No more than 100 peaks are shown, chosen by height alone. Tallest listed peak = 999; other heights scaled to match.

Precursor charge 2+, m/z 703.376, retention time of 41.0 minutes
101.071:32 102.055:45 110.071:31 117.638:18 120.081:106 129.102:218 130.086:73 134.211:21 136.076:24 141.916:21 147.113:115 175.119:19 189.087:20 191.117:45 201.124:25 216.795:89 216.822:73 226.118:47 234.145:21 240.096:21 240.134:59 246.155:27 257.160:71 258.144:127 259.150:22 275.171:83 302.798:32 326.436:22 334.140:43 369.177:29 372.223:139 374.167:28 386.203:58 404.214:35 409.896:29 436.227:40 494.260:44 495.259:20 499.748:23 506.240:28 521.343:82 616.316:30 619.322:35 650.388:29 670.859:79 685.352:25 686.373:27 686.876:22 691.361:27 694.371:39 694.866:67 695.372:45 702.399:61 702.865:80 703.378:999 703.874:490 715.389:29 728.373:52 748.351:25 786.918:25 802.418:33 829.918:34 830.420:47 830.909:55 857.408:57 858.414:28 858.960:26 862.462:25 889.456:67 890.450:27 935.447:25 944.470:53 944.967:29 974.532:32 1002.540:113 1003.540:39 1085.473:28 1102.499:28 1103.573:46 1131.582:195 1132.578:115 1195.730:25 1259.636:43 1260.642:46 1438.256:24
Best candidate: SSWRVVSSIEQK
Certainty: almost certain
Alternative assignments: n/a
Chemical formula: C61H100N18O20; Explained intensity: 60%; Cleavages seen: 7 of 11; Observed mass: 1404.737 Da
What each peak is: 147.113: y1, 275.171: y2, 404.214: y3, 691.361: y6, 616.316: b5, 715.389: b6, 802.418: b7, 889.456: b8, 1002.540: b9, 1131.582: b10, 1259.636: b11, 129.102: y1-H2O, 130.086: y1-NH3, 257.160: y2-H2O, 258.144: y2-NH3, 386.203: y3-H2O, 436.227: b8-H2O²⁺, 694.371: p-H2O²⁺, 694.866: p-NH3²⁺, 703.378: p²⁺, 101.071: Imm-Q, 102.055: Imm-E, 259.150: y2-NH3 13C, 695.372: p-NH3²⁺ 13C, 703.874: p²⁺ 13C, 1003.540: b9 13C, 1132.578: b10 13C, 1260.642: b11 13C

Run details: The sample derives from Mus musculus. Recorded for this sample: strain: NRAS-mutated mouse melanoma cells; material: cultured melanoma cells; medium: HAM F-12 with 10% fetal bovine serum; extract: anti-ARAF immunoprecipitation, on-bead tryptic digest. Digestion of the proteins employed trypsin. Instrument: Q Exactive HF-X (fragmentation by HCD).